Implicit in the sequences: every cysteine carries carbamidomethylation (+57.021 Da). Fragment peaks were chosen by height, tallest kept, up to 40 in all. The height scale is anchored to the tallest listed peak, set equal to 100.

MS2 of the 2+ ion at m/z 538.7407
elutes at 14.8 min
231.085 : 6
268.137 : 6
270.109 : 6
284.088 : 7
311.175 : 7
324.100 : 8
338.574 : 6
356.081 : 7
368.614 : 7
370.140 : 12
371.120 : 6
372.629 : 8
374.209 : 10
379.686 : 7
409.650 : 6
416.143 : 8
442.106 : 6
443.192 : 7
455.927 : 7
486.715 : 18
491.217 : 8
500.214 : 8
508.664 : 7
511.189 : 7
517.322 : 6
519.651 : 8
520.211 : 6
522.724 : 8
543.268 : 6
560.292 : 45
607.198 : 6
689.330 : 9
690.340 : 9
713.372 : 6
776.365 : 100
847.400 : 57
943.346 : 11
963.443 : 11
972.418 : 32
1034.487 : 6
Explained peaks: y3 = 374.209, y4 = 560.292, y5 = 689.330, y6 = 776.365, y7 = 847.400, y4-17 = 543.268, y6-18^2 = 379.686, b3-17 = 284.088, b4-18 = 370.140, b4-17 = 371.120
Match: NDASEWAQR
How sure: near certain
Modifications: none
Elemental formula: C44H65N15O17
Monoisotopic mass: 1075.4683 Da
Share of listed intensity explained: 50%
Neutral mass: 1075.467 Da

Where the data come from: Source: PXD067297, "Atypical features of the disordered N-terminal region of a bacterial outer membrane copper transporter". The biological source of the sample is Caulobacter vibrioides NA1000. Recorded for this sample: strain: NA1000; medium: PYE. Digestion of the proteins employed trypsin. Data were collected on timsTOF Pro.